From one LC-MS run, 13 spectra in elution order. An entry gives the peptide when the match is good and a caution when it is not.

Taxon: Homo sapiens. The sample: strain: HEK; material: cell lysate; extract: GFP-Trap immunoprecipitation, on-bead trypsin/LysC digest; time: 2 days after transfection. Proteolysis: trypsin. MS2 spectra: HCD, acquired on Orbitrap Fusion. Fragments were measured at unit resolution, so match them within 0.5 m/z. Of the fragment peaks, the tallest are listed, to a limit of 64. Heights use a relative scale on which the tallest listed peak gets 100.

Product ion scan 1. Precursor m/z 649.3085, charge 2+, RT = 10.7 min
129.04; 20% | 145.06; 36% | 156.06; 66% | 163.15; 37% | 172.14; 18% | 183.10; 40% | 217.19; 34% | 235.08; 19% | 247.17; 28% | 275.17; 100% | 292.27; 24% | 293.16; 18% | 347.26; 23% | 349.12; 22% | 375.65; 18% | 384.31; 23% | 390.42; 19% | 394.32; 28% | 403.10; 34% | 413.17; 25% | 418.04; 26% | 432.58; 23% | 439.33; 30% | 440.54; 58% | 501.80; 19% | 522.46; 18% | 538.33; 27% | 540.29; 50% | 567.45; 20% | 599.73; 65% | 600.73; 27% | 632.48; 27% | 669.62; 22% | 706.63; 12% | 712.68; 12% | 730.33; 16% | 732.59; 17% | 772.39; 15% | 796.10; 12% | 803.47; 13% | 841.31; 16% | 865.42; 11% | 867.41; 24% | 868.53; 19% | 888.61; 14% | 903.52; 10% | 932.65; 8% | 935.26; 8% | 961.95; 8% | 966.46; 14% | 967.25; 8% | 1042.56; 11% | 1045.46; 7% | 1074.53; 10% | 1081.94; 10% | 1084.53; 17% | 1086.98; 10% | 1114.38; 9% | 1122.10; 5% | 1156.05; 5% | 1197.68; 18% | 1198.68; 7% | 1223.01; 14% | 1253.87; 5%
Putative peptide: no confident match

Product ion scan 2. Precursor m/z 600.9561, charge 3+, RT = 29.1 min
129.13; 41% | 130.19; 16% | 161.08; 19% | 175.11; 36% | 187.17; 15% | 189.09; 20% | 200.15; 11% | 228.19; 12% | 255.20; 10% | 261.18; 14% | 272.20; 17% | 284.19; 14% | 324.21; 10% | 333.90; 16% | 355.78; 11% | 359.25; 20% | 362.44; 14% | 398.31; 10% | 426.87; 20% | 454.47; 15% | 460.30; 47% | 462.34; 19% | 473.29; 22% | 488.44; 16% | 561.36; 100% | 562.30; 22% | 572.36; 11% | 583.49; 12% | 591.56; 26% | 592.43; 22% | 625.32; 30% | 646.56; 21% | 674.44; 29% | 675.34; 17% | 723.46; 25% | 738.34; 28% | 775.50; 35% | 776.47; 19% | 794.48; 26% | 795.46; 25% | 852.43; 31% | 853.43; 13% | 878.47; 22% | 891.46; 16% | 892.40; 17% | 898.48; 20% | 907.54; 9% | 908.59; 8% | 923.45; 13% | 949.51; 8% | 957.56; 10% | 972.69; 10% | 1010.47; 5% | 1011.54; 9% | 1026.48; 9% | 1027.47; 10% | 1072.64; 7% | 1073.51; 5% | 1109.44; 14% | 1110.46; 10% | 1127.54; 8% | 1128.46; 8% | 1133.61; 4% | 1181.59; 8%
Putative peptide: AAHTEDINACTLTTSPR
Confidence: good, 90%
Species: Homo sapiens
Peak annotations: y1 175.11, y2 272.20, y3 359.25, y4 460.30, y5 561.36, y6 674.44, y7 775.50, y8 878.47, y9 949.51, y12 2+ 646.56, b6 625.32, b7 738.34, b8 852.43, b8 2+ 426.87, b9 923.45, b9 2+ 462.34, b10 1026.48, b11 1127.54, y2-NH3 255.20, y5 isotope 562.30, y7 isotope 776.47, b8 isotope 853.43

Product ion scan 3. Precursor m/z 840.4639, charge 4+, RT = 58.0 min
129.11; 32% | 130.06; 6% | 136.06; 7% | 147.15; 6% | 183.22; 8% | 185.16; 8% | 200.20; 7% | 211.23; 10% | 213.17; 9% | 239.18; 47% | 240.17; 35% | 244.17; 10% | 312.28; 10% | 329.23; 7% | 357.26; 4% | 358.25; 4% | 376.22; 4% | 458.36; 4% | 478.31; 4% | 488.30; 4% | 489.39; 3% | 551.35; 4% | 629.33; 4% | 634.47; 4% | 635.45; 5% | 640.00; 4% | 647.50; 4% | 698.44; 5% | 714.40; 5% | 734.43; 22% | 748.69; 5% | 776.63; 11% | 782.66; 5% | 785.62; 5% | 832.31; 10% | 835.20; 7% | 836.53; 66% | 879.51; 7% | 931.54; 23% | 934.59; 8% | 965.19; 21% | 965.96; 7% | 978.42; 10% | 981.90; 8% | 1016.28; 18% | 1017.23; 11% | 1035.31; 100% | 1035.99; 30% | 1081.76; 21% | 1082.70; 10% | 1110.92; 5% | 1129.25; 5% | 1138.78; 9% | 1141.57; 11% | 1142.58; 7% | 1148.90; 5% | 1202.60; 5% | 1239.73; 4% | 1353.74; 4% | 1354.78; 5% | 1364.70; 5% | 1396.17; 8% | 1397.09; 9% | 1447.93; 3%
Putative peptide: unassigned

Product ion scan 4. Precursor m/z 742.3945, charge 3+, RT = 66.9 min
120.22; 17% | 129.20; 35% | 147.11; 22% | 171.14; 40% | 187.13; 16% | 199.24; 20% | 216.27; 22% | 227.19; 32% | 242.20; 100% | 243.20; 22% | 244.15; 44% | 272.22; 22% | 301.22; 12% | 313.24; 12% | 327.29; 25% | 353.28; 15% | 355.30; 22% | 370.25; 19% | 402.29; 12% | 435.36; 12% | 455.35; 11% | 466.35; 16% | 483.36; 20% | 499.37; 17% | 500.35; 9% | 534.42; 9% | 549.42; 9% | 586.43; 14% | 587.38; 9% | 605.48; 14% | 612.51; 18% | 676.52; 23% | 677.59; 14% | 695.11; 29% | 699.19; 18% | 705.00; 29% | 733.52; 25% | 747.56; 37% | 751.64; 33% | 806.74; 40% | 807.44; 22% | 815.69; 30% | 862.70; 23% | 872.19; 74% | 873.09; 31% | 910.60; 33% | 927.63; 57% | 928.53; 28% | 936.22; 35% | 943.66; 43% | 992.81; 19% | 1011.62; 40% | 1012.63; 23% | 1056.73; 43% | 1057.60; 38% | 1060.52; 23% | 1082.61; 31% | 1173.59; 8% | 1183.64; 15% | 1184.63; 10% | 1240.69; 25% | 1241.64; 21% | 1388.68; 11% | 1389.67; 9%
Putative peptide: IGALQLQLSQLHEQCSSLEK
Confidence: good, 90%
Species: Homo sapiens
Peak annotations: y1 147.11, y9 1060.52, y10 1173.59, y12 1388.68, y12 2+ 695.11, y13 2+ 751.64, y14 2+ 815.69, y15 2+ 872.19, y16 2+ 936.22, y17 2+ 992.81, y19 2+ 1056.73, y19 3+ 705.00, b2 171.14, b3 242.20, b4 355.30, b5 483.36, y1-H2O 129.20, b5-NH3 466.35, a4 327.29, a5 455.35, y12 isotope 1389.67

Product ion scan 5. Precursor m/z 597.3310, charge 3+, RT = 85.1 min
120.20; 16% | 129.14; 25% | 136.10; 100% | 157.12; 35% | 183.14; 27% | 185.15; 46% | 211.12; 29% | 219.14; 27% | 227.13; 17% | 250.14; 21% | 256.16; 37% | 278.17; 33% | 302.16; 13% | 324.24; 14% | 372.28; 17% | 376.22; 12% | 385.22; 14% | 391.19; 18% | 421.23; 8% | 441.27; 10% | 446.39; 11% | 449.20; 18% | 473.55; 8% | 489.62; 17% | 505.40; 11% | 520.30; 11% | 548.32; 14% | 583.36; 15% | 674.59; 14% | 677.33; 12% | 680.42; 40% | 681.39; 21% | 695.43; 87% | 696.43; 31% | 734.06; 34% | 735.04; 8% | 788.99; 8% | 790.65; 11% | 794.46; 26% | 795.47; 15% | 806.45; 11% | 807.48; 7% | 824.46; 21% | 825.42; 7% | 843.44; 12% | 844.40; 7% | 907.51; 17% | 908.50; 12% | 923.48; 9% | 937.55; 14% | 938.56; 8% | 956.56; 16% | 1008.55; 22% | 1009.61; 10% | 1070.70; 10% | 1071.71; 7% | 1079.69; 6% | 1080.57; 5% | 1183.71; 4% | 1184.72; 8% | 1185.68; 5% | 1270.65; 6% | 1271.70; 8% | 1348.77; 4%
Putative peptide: IPLPVSNILWEHCIR
Confidence: good, 90%
Species: Homo sapiens
Peak annotations: y3 391.19, y6 843.44, y7 956.56, y9 1183.71, y10 1270.65, y12 2+ 734.06, y12 3+ 489.62, y13 2+ 790.65, b2 211.12, b3 324.24, b4 421.23, b5 520.30, y1-H2O 157.12, y9-H2O 2+ 583.36, a2 183.14, y6 isotope 844.40

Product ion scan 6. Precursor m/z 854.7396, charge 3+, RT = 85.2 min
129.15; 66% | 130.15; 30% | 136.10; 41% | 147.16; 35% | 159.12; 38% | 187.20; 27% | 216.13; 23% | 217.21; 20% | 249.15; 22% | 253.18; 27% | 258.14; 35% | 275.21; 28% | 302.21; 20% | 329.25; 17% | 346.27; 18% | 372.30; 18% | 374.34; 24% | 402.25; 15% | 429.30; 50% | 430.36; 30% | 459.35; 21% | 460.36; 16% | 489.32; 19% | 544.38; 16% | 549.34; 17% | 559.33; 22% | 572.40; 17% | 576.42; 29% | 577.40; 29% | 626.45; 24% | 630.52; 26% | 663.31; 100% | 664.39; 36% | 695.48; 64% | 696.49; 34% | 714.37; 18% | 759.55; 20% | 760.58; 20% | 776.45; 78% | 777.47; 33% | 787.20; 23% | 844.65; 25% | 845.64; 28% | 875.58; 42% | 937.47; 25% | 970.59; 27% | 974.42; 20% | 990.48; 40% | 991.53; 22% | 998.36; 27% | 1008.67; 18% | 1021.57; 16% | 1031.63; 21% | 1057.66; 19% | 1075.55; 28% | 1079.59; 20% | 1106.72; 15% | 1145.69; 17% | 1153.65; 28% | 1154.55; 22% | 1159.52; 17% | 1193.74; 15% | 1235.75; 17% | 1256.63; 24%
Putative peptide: FTSQLLDQGTSQCYDVLSSDVQK
Confidence: good, 90%
Species: Homo sapiens
Peak annotations: y1 147.16, y2 275.21, y3 374.34, y4 489.32, y5 576.42, y6 663.31, y7 776.45, y8 875.58, y10 1153.65, y11 1256.63, b2 249.15, b15 2+ 844.65, y1-H2O 129.15, y2-NH3 258.14, a5 549.34, b5-H2O or y5-NH3 559.33, y14 2+ or b14 2+ 787.20, b9 or y9 990.48, immonium Y 136.10, y6 isotope 664.39, y7 isotope 777.47, y10 isotope 1154.55

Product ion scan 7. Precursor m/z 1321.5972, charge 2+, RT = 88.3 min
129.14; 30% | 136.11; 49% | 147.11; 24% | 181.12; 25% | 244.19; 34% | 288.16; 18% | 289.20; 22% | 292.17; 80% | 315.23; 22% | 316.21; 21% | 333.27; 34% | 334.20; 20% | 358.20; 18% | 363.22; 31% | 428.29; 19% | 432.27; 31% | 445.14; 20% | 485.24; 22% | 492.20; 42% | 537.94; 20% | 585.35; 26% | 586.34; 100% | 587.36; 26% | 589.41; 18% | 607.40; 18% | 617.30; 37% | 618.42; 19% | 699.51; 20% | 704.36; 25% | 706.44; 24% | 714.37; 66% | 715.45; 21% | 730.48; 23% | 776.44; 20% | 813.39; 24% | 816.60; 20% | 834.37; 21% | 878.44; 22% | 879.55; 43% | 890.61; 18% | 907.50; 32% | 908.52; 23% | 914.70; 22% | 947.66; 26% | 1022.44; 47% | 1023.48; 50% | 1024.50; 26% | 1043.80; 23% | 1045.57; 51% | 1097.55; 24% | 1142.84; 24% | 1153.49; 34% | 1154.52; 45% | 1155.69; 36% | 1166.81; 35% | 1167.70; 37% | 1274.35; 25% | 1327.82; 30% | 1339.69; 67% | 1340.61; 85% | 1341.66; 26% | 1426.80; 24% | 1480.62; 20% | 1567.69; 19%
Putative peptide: YQAEINDLENLGEMGSGTCGQVWK
Confidence: good, 90%
Species: Homo sapiens
Peak annotations: y1 147.11, y2 333.27, y3 432.27, y5 617.30, y8 878.44, y10 1022.44, y11 1153.49, y13 1339.69, b2 292.17, b3 363.22, b4 492.20, b7 834.37, y1-H2O 129.14, y2-H2O 315.23, y5 isotope 618.42

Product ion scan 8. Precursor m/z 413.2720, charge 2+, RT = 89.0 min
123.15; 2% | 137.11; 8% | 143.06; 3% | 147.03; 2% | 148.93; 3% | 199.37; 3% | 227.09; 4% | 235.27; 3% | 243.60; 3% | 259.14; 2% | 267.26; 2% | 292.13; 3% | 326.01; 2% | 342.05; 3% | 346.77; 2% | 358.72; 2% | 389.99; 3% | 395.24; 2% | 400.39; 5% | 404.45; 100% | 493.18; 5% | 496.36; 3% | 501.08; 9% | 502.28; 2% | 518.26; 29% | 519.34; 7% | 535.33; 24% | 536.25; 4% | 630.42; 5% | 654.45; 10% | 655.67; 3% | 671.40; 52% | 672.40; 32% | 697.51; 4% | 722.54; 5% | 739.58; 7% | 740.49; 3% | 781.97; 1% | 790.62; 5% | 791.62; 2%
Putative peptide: no reliable match

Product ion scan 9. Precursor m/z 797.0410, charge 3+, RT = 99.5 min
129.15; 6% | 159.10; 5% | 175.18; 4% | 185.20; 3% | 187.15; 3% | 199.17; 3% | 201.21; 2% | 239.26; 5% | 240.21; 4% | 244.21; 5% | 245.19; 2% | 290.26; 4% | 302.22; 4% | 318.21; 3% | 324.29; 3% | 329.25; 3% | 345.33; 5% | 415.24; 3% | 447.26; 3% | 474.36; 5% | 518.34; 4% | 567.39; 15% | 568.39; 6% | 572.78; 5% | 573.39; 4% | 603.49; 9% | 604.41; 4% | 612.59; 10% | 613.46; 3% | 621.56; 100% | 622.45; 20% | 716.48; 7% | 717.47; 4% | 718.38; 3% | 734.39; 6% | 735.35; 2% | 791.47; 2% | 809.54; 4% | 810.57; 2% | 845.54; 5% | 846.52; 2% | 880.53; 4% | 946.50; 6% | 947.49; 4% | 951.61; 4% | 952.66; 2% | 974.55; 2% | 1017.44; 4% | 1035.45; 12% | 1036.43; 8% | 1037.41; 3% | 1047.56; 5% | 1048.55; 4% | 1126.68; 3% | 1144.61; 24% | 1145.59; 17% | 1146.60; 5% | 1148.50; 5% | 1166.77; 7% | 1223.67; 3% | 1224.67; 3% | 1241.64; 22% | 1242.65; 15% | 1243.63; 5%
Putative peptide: WMEACLGEDLPPTTELEEGLR
Confidence: good, 90%
Species: Homo sapiens
Peak annotations: y1 175.18, y3 345.33, y4 474.36, y5 603.49, y6 716.48, y7 845.54, y8 946.50, y9 1047.56, y10 1144.61, y11 1241.64, y11 2+ 621.56, b2 318.21, b3 447.26, b4 518.34, b6 734.39, b9 1035.45, b10 1148.50, y10-H2O 1126.68, y11-H2O 1223.67, y11-H2O 2+ 612.59, b9-H2O 1017.44, a2 290.26, y5 isotope 604.41, y6 isotope 717.47, b6 isotope 735.35, y7 isotope 846.52, y8 isotope 947.49, b9 isotope 1036.43, y9 isotope 1048.55, y10 isotope 1145.59, y11 isotope 1242.65

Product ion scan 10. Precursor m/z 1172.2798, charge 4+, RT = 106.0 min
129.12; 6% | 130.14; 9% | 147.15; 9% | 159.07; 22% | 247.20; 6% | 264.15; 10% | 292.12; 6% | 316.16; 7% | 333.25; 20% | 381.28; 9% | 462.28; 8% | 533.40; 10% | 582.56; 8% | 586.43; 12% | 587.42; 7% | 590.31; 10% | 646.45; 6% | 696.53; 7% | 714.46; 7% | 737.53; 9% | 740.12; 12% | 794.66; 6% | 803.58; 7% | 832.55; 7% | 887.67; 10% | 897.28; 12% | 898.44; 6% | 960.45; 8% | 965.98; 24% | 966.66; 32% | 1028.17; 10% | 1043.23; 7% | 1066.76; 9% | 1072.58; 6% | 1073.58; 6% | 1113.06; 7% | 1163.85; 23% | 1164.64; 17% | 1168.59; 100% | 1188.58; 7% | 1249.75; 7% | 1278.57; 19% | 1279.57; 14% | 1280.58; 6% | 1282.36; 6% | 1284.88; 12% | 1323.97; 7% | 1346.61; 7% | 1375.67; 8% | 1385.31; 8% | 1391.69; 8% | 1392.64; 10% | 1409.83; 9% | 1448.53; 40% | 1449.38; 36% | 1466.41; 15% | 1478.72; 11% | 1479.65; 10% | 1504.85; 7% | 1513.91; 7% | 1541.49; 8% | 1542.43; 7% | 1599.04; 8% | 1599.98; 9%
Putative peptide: QYDEALNKQDWVDGEPTEAEKDFWELASLDCYNHLAEWK
Confidence: good, 90%
Species: Homo sapiens
Peak annotations: y1 147.15, y2 333.25, y3 462.28, y4 533.40, y5 646.45, y7 897.28, y9 1163.85, y9 2+ 582.56, y10 1278.57, y12 1478.72, y12 2+ 740.12, y21 2+ 1284.88, y26 2+ 1541.49, y26 3+ 1028.17, y27 2+ 1599.04, b2 292.12, b13 2+ 803.58, y1-H2O 129.12, y1-NH3 130.14, y2-NH3 316.16, b5-NH3 590.31, b9-H2O 1072.58, b9-NH3 1073.58, b10-NH3 1188.58, a2 264.15, y24 3+ or b24 3+ 965.98, y11 or b11 1391.69, y24 2+ or b24 2+ 1448.53, immonium W 159.07, y7 isotope 898.44, y10 isotope 1279.57, y12 isotope 1479.65

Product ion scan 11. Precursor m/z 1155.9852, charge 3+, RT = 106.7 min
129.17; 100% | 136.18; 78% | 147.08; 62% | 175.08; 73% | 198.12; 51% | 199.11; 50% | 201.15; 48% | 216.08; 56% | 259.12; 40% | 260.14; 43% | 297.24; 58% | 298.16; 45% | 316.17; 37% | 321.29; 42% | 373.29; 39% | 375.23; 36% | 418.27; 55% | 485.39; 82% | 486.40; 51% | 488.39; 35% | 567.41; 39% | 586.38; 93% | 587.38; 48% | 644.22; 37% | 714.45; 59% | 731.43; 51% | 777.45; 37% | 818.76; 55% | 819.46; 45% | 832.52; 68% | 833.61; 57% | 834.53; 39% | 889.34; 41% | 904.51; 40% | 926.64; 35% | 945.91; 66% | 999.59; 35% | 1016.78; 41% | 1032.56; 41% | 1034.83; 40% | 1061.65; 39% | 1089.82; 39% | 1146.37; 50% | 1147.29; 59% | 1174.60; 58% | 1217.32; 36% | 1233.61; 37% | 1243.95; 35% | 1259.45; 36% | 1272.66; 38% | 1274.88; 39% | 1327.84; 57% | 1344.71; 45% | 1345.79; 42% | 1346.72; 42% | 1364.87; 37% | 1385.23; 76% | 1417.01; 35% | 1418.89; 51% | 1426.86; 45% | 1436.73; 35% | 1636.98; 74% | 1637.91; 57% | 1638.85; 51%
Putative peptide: unidentified

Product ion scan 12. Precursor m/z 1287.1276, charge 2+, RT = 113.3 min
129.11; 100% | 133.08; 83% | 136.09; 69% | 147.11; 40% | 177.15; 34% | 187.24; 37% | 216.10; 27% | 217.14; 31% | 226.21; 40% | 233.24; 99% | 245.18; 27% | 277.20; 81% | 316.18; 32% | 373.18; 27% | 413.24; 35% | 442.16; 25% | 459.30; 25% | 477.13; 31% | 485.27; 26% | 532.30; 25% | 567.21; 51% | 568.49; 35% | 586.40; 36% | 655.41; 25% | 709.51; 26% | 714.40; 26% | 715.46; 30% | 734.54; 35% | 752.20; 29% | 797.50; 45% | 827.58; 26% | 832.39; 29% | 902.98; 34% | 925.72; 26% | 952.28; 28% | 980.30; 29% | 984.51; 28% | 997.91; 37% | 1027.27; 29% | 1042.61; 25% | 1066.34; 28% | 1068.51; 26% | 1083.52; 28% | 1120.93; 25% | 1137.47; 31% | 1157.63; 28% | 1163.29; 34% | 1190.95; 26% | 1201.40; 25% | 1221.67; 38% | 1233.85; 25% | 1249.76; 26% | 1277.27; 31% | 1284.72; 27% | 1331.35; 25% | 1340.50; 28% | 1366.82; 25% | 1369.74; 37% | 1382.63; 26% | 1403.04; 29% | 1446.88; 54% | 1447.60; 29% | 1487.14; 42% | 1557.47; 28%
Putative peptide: none found

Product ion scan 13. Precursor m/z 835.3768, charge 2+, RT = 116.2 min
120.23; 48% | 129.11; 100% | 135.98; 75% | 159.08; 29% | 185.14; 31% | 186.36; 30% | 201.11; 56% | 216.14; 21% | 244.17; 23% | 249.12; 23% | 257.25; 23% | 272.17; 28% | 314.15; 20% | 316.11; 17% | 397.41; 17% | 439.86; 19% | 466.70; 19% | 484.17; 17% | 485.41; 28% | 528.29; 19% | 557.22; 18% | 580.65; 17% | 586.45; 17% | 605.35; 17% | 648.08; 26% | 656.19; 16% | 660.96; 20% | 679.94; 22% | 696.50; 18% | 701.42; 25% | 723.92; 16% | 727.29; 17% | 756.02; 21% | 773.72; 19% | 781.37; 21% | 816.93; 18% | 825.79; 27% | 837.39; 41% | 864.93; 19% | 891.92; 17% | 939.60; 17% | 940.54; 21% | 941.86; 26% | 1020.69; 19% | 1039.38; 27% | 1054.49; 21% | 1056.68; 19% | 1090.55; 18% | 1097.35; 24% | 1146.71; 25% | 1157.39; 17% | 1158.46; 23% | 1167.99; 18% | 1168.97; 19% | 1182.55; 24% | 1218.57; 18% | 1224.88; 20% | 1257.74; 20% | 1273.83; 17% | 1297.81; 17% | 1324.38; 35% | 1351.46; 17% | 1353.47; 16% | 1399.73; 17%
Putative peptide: unknown